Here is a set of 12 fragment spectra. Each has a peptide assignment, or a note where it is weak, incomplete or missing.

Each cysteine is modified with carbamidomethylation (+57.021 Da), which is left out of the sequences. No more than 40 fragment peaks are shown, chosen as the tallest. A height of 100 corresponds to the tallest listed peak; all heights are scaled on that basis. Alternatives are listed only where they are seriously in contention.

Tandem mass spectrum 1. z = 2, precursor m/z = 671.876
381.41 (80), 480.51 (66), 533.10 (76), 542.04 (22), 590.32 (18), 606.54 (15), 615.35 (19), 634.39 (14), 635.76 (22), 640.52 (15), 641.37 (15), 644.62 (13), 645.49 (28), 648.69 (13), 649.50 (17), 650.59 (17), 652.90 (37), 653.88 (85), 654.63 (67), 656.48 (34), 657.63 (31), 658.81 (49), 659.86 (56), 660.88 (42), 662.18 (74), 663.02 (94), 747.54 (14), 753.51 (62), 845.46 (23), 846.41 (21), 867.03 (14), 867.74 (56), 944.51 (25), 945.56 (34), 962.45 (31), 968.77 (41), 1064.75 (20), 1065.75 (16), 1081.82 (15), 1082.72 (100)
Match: IFNTNSSVVSLR[Label:13C(6)] (99%)
Formula: C52[13C]6H97N17O19; Source protein: Nucleoporin NUP133 (NUP133, P36161); Location: 260-271
Fragment ions:
381.41 80 y3
480.51 66 y4
533.10 76 none
542.04 22 y10(2+)
590.32 18 b5
606.54 15 none
615.35 19 y11(2+)
634.39 14 none
635.76 22 none
640.52 15 none
641.37 15 none
644.62 13 none
645.49 28 none
648.69 13 none
649.50 17 y6-NH3 or a6
650.59 17 none
652.90 37 none
653.88 85 none
654.63 67 none
656.48 34 none
657.63 31 none
658.81 49 none
659.86 56 none
660.88 42 none
662.18 74 none
663.02 94 precursor-H2O(2+)
747.54 14 b7-NH3
753.51 62 y7
845.46 23 b8-H2O
846.41 21 none
867.03 14 none
867.74 56 y8
944.51 25 b9-H2O
945.56 34 none
962.45 31 b9
968.77 41 y9
1064.75 20 y10-H2O
1065.75 16 y10-H2O isotope
1081.82 15 none
1082.72 100 y10

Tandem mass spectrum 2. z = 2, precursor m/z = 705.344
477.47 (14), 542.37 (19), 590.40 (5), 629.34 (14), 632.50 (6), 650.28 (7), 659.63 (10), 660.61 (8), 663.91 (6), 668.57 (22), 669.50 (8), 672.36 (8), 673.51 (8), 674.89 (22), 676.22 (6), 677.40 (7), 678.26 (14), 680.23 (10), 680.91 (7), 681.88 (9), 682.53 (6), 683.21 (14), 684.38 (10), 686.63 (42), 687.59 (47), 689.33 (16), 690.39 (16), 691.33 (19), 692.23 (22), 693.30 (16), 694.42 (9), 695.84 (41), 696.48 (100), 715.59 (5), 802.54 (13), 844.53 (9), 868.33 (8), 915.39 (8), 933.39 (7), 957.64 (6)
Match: ECYIETHPLNK[Label:13C(6)] (99%)
Formula: C55[13C]6H94N16O20S; Source protein: Vacuolar protein sorting/targeting protein VPS10 (PEP1, P32319); Location: 126-136
Fragment ions:
477.47 14 y4
542.37 19 none
590.40 5 none
629.34 14 none
632.50 6 none
650.28 7 none
659.63 10 none
660.61 8 none
663.91 6 none
668.57 22 none
669.50 8 none
672.36 8 none
673.51 8 none
674.89 22 none
676.22 6 none
677.40 7 b5-H2O
678.26 14 none
680.23 10 none
680.91 7 none
681.88 9 none
682.53 6 none
683.21 14 none
684.38 10 none
686.63 42 none
687.59 47 none
689.33 16 none
690.39 16 none
691.33 19 none
692.23 22 none
693.30 16 none
694.42 9 none
695.84 41 none
696.48 100 precursor-H2O(2+)
715.59 5 y6
802.54 13 none
844.53 9 y7
868.33 8 none
915.39 8 b7-H2O
933.39 7 b7
957.64 6 y8

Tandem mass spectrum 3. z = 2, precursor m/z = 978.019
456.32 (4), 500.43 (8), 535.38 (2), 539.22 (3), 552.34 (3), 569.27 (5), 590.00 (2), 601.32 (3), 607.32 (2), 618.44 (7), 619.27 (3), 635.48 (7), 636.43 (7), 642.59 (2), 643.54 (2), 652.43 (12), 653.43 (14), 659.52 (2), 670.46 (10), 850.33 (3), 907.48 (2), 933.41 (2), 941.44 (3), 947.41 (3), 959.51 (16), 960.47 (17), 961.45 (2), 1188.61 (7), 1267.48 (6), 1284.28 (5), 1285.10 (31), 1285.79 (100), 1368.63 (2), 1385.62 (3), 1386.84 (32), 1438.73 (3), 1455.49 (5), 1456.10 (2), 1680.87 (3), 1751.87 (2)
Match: INNNITPPPSSSLNPGAAGK[Label:13C(6)] (90%)
Formula: C77[13C]6H137N25O29; Source protein: Transcriptional regulatory protein GAT1 (GAT1, P43574); Location: 364-383
Fragment ions:
456.32 4 b4
500.43 8 none
535.38 2 none
539.22 3 none
552.34 3 b5-NH3
569.27 5 b5
590.00 2 none
601.32 3 none
607.32 2 none
618.44 7 none
619.27 3 none
635.48 7 none
636.43 7 none
642.59 2 a6
643.54 2 y14(2+)
652.43 12 b6-H2O
653.43 14 b6-NH3
659.52 2 none
670.46 10 b6
850.33 3 none
907.48 2 y10
933.41 2 none
941.44 3 none
947.41 3 none
959.51 16 none
960.47 17 none
961.45 2 none
1188.61 7 y13
1267.48 6 none
1284.28 5 none
1285.10 31 none
1285.79 100 y14
1368.63 2 none
1385.62 3 none
1386.84 32 y15
1438.73 3 none
1455.49 5 none
1456.10 2 none
1680.87 3 none
1751.87 2 none

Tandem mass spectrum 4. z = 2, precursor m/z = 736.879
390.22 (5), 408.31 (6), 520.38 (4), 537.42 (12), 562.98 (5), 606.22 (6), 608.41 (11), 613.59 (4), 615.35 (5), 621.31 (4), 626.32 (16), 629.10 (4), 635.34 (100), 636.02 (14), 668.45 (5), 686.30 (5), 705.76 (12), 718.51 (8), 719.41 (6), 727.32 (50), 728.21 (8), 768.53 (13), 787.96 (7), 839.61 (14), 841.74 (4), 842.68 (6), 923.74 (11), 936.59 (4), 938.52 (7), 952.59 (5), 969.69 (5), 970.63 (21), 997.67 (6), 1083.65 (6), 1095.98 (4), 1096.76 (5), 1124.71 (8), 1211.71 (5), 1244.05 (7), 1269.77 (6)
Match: FNQIQDLAENFK[Label:13C(6)] (85%)
Formula: C60[13C]6H99N17O21; Source protein: Cargo-transport protein YPP1 (YPP1, P46951); Location: 200-211
Fragment ions:
390.22 5 b3
408.31 6 none
520.38 4 none
537.42 12 none
562.98 5 none
606.22 6 none
608.41 11 none
613.59 4 b5-H2O
615.35 5 none
621.31 4 none
626.32 16 none
629.10 4 none
635.34 100 none
636.02 14 none
668.45 5 none
686.30 5 none
705.76 12 none
718.51 8 a6
719.41 6 none
727.32 50 y6
728.21 8 none
768.53 13 none
787.96 7 none
839.61 14 none
841.74 4 none
842.68 6 none
923.74 11 none
936.59 4 none
938.52 7 none
952.59 5 y8-H2O
969.69 5 none
970.63 21 y8
997.67 6 none
1083.65 6 y9
1095.98 4 none
1096.76 5 none
1124.71 8 none
1211.71 5 y10
1244.05 7 none
1269.77 6 none

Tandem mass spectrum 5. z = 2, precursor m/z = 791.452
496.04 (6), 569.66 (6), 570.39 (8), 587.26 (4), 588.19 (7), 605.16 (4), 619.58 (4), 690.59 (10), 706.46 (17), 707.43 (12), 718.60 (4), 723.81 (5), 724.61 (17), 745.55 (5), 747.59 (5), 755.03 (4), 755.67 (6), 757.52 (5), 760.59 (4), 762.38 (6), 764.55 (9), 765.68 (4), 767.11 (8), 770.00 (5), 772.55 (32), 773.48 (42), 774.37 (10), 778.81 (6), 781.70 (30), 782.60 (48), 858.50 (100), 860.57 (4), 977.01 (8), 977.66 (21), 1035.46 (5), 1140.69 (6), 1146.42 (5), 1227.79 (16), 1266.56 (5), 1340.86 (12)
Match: QIISYLPAATATQAK[Label:13C(6)] (80%)
Fragment ions:
496.04 6 none
569.66 6 none
570.39 8 none
587.26 4 b5-H2O
588.19 7 none
605.16 4 none
619.58 4 none
690.59 10 a6
706.46 17 none
707.43 12 none
718.60 4 none
723.81 5 none
724.61 17 none
745.55 5 none
747.59 5 none
755.03 4 none
755.67 6 none
757.52 5 none
760.59 4 none
762.38 6 none
764.55 9 none
765.68 4 none
767.11 8 none
770.00 5 none
772.55 32 none
773.48 42 none
774.37 10 none
778.81 6 none
781.70 30 none
782.60 48 precursor-H2O(2+)
858.50 100 none
860.57 4 none
977.01 8 none
977.66 21 y10
1035.46 5 none
1140.69 6 y11
1146.42 5 none
1227.79 16 y12
1266.56 5 none
1340.86 12 y13

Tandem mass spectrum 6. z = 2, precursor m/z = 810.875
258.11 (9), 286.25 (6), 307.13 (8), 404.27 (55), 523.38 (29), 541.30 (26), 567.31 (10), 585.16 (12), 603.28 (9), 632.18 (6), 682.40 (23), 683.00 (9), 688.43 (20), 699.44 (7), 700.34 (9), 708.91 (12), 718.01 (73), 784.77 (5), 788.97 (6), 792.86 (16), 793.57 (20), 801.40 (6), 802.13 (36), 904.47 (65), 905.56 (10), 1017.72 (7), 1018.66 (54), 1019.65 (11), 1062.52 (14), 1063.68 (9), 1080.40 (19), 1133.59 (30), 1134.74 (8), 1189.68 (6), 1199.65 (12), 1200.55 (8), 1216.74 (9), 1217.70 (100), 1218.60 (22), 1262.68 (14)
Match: GEATEDNPLFHPCK[Label:13C(6)] (90%)
Formula: C63[13C]6H103N19O24S; Source protein: ERAD-associated E3 ubiquitin-protein ligase DOA10 (SSM4, P40318); Location: 44-57
Fragment ions:
258.11 9 b3
286.25 6 none
307.13 8 none
404.27 55 none
523.38 29 none
541.30 26 none
567.31 10 y9(2+)
585.16 12 b6-H2O
603.28 9 b6
632.18 6 y10(2+)
682.40 23 y11(2+)
683.00 9 none
688.43 20 none
699.44 7 b7-H2O
700.34 9 b7-NH3
708.91 12 y12-H2O(2+)
718.01 73 y12(2+)
784.77 5 none
788.97 6 none
792.86 16 none
793.57 20 none
801.40 6 none
802.13 36 precursor-H2O(2+)
904.47 65 y7
905.56 10 y7 isotope
1017.72 7 none
1018.66 54 y8
1019.65 11 y8 isotope
1062.52 14 none
1063.68 9 none
1080.40 19 none
1133.59 30 y9
1134.74 8 y9 isotope
1189.68 6 none
1199.65 12 none
1200.55 8 none
1216.74 9 none
1217.70 100 none
1218.60 22 none
1262.68 14 y10

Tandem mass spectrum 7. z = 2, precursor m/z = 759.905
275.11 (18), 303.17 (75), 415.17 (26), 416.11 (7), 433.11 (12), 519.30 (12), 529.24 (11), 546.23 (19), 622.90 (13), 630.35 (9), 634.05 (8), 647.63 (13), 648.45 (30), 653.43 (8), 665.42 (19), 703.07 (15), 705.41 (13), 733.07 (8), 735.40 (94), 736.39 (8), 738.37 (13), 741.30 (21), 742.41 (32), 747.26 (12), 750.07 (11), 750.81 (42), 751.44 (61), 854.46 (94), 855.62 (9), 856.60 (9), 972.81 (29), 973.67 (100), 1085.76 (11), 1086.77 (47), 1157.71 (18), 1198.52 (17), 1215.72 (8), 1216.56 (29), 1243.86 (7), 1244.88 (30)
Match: NCSAILLSETDK[Label:13C(6)]R[Label:13C(6)] (99%)
Formula: C49[13C]12H107N19O23S; Source protein: DNA-directed RNA polymerase III subunit RPC1 (RPO31, P04051); Location: 109-121
Fragment ions:
275.11 18 b2
303.17 75 none
415.17 26 b4-H2O
416.11 7 none
433.11 12 b4
519.30 12 none
529.24 11 b5-NH3
546.23 19 b5
622.90 13 y11(2+)
630.35 9 none
634.05 8 none
647.63 13 none
648.45 30 none
653.43 8 none
665.42 19 none
703.07 15 y12(2+)
705.41 13 none
733.07 8 none
735.40 94 none
736.39 8 none
738.37 13 none
741.30 21 none
742.41 32 none
747.26 12 none
750.07 11 none
750.81 42 precursor-H2O(2+)
751.44 61 none
854.46 94 none
855.62 9 none
856.60 9 none
972.81 29 none
973.67 100 y8
1085.76 11 none
1086.77 47 y9
1157.71 18 y10
1198.52 17 none
1215.72 8 none
1216.56 29 none
1243.86 7 none
1244.88 30 y11

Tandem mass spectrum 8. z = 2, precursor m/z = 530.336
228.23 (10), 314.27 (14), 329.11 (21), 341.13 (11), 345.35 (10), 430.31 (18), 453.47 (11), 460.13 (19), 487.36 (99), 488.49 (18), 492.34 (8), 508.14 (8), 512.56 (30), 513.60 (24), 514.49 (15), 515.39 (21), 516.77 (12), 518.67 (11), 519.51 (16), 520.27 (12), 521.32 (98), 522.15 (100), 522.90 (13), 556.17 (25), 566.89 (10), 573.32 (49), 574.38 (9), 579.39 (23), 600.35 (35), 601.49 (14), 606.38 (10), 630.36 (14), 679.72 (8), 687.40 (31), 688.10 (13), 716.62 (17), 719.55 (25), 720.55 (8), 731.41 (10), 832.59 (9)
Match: INILIGTPGR[Label:13C(6)] (25%) or KMLLNILSK (10%)
Different peptides fit this precursor.
Fragment ions for the leading candidate:
228.23 10 b2
314.27 14 none
329.11 21 none
341.13 11 b3
345.35 10 none
430.31 18 none
453.47 11 none
460.13 19 none
487.36 99 none
488.49 18 none
492.34 8 none
508.14 8 none
512.56 30 none
513.60 24 none
514.49 15 none
515.39 21 none
516.77 12 none
518.67 11 none
519.51 16 none
520.27 12 none
521.32 98 precursor-H2O(2+)
522.15 100 precursor-NH3(2+)
522.90 13 none
556.17 25 none
566.89 10 none
573.32 49 none
574.38 9 none
579.39 23 none
600.35 35 none
601.49 14 none
606.38 10 y6
630.36 14 none
679.72 8 none
687.40 31 none
688.10 13 none
716.62 17 none
719.55 25 y7
720.55 8 y7 isotope
731.41 10 none
832.59 9 y8

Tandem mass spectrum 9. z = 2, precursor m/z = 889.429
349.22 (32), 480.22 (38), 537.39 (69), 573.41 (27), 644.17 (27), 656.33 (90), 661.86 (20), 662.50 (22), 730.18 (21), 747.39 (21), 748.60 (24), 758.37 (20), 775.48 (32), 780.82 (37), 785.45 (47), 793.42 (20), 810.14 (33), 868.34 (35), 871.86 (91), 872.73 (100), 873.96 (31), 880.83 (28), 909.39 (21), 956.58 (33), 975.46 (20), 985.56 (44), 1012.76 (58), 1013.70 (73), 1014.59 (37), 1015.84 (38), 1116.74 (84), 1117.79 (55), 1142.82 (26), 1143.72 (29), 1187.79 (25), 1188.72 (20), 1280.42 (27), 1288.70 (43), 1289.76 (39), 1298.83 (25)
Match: VTSMATAMVTELGMSDK[Label:13C(6)] (90%)
Formula: C66[13C]6H126N18O27S3; Source protein: Mitochondrial inner membrane m-AAA protease component YTA12 (YTA12, P40341); Location: 693-709
Fragment ions:
349.22 32 none
480.22 38 none
537.39 69 none
573.41 27 b6-H2O
644.17 27 none
656.33 90 y6
661.86 20 none
662.50 22 b7
730.18 21 none
747.39 21 none
748.60 24 none
758.37 20 none
775.48 32 none
780.82 37 none
785.45 47 y7
793.42 20 b8
810.14 33 none
868.34 35 none
871.86 91 none
872.73 100 none
873.96 31 none
880.83 28 none
909.39 21 none
956.58 33 none
975.46 20 b10-H2O
985.56 44 y9
1012.76 58 none
1013.70 73 none
1014.59 37 none
1015.84 38 none
1116.74 84 y10
1117.79 55 y10 isotope
1142.82 26 none
1143.72 29 none
1187.79 25 y11
1188.72 20 y11 isotope
1280.42 27 none
1288.70 43 y12
1289.76 39 y12 isotope
1298.83 25 none

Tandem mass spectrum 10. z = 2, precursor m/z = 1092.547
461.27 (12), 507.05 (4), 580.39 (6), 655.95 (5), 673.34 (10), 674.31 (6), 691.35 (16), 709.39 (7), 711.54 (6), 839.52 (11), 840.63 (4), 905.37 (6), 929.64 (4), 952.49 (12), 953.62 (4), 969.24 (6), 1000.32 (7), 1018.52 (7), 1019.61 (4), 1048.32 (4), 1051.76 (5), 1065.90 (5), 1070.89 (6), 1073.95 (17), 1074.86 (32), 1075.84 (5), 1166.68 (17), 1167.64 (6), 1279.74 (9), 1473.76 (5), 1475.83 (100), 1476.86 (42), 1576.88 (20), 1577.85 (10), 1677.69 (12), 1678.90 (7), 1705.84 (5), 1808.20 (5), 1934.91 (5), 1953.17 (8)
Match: SCQMTTPVIDVIQMLTQGR[Label:13C(6)] (99%)
Formula: C84[13C]6H156N26O30S3; Source protein: 5'-AMP-activated protein kinase subunit gamma (SNF4, P12904); Location: 201-219
Fragment ions:
461.27 12 none
507.05 4 none
580.39 6 y5
655.95 5 none
673.34 10 none
674.31 6 none
691.35 16 b6-H2O
709.39 7 b6
711.54 6 y6
839.52 11 y7
840.63 4 y7 isotope
905.37 6 b8
929.64 4 none
952.49 12 y8
953.62 4 y8 isotope
969.24 6 y17(2+)
1000.32 7 none
1018.52 7 b9
1019.61 4 b9 isotope
1048.32 4 none
1051.76 5 y9
1065.90 5 none
1070.89 6 none
1073.95 17 none
1074.86 32 none
1075.84 5 none
1166.68 17 y10
1167.64 6 y10 isotope
1279.74 9 y11
1473.76 5 b13
1475.83 100 y13
1476.86 42 y13 isotope
1576.88 20 y14
1577.85 10 y14 isotope
1677.69 12 none
1678.90 7 none
1705.84 5 none
1808.20 5 none
1934.91 5 none
1953.17 8 none

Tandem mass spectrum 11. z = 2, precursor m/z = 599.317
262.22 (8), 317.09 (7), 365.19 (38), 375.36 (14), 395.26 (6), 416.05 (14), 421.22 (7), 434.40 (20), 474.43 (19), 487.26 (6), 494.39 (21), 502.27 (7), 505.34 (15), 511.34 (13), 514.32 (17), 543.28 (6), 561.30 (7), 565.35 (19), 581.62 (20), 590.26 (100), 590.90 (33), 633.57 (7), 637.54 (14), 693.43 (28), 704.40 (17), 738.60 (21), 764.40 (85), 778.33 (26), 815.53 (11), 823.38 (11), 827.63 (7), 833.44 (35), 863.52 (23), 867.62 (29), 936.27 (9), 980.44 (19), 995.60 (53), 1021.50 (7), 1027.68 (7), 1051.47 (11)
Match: M[Oxidation]NLVSNEQIK[Label:13C(6)] (45%)
Fragment ions:
262.22 8 b2
317.09 7 none
365.19 38 none
375.36 14 b3
395.26 6 none
416.05 14 none
421.22 7 none
434.40 20 none
474.43 19 b4
487.26 6 none
494.39 21 none
502.27 7 none
505.34 15 y4-H2O
511.34 13 none
514.32 17 none
543.28 6 b5-H2O
561.30 7 b5
565.35 19 none
581.62 20 none
590.26 100 precursor-H2O(2+)
590.90 33 none
633.57 7 none
637.54 14 y5
693.43 28 none
704.40 17 none
738.60 21 none
764.40 85 none
778.33 26 none
815.53 11 none
823.38 11 y7
827.63 7 none
833.44 35 none
863.52 23 none
867.62 29 none
936.27 9 none
980.44 19 none
995.60 53 none
1021.50 7 none
1027.68 7 b9-H2O
1051.47 11 none

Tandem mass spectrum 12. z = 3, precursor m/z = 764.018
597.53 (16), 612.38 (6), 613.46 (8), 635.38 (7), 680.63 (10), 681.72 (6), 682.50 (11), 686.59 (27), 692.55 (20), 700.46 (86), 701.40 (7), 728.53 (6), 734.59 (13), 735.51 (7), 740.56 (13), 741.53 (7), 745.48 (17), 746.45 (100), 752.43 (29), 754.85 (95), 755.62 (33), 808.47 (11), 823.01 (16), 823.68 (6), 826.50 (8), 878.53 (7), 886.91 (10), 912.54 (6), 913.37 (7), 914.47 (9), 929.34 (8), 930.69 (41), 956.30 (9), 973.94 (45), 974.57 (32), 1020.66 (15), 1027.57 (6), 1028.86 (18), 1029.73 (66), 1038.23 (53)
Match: SQQSSQDNTNFEFASSTLHR[Label:13C(6)] (90%)
Formula: C88[13C]6H142N30O37; Source protein: SAGA complex subunit SPT3 (SPT3, P06844); Location: 266-285
Fragment ions:
597.53 16 none
612.38 6 none
613.46 8 none
635.38 7 none
680.63 10 none
681.72 6 none
682.50 11 none
686.59 27 none
692.55 20 y18(3+)
700.46 86 none
701.40 7 none
728.53 6 none
734.59 13 none
735.51 7 none
740.56 13 none
741.53 7 none
745.48 17 none
746.45 100 none
752.43 29 none
754.85 95 none
755.62 33 none
808.47 11 none
823.01 16 y14(2+)
823.68 6 none
826.50 8 none
878.53 7 none
886.91 10 y15(2+)
912.54 6 none
913.37 7 none
914.47 9 none
929.34 8 none
930.69 41 y16(2+) or b17(2+)
956.30 9 none
973.94 45 y17(2+)
974.57 32 none
1020.66 15 none
1027.57 6 none
1028.86 18 none
1029.73 66 none
1038.23 53 y18(2+)

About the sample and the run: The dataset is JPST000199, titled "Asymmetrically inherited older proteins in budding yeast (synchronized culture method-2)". The biological material was derived from Saccharomyces cerevisiae. The study seeks yeast proteins whose older copies are preferentially retained by mother cells at division, which may contribute to replicative aging. Virgin G1 cells were grown through one synchronized cycle while newly synthesized proteins were labelled with stable-isotope amino acids; mother and daughter cells were then separated and their proteomes analysed in three datasets, each fractionated. The sample was digested using trypsin. Recorded on LTQ Orbitrap. Fragment masses are of low resolution, good to about 0.5 m/z.